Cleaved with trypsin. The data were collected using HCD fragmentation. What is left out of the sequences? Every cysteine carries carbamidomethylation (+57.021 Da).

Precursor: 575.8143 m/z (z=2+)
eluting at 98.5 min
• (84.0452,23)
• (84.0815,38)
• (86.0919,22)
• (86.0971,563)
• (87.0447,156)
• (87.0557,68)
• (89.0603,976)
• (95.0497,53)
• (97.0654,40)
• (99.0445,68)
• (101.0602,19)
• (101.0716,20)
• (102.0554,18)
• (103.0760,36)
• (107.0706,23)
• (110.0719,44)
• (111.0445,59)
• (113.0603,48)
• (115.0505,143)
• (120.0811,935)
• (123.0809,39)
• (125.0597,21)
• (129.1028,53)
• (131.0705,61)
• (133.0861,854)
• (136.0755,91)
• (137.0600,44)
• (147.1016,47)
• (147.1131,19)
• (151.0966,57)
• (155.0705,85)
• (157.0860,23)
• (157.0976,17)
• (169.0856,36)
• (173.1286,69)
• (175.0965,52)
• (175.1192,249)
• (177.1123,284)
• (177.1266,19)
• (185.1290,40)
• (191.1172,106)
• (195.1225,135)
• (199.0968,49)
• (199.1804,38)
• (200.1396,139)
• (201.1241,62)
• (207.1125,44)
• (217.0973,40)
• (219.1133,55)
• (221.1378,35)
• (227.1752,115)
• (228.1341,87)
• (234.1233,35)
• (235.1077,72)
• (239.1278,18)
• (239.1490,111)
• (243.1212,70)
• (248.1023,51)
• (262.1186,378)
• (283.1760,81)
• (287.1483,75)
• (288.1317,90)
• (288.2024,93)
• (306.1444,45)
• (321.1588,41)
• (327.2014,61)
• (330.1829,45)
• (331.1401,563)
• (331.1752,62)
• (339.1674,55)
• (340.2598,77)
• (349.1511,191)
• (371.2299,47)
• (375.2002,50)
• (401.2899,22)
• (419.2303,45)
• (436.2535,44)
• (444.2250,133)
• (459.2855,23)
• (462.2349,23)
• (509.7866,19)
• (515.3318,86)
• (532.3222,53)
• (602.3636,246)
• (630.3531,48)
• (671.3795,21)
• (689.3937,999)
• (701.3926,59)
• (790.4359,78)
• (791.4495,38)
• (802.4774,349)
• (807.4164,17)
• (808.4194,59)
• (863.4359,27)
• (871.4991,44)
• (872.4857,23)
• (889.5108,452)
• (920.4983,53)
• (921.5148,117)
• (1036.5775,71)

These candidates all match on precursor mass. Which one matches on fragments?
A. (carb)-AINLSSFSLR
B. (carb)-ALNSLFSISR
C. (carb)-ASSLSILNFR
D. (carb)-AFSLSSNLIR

D
Totals of matched b and y ions: 6 for A, 4 for B, 3 for C and 14 for D.

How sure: 0.99
Peak annotations: 689.39 -> y6, 120.08 -> F immonium, 331.14 -> b3-H2O, 86.10 -> L/I immonium, 889.51 -> y8, 262.12 -> b2, 802.48 -> y7, 175.12 -> y1, 602.36 -> y5, 349.15 -> b3, 115.05 -> b1, 200.14 -> NL-CO internal, 444.23 -> b4-H2O, 227.18 -> LI internal, 288.20 -> y2, 228.13 -> NL internal, 515.33 -> y4, 235.11 -> FS internal, 1036.58 -> y9, 173.13 -> SL-CO internal, 87.06 -> a1, 201.12 -> SL internal, 871.50 -> y8-H2O, 436.25 -> y8-H2O²⁺, 207.11 -> FS-CO internal, 321.16 -> a3, 217.10 -> FS-H2O internal, 199.18 -> LI-CO internal, 234.12 -> a2, 863.44 -> b8, 872.49 -> y8-NH3, 462.23 -> b4, 401.29 -> y3, 671.38 -> y6-H2O, 509.79 -> y9-H2O²⁺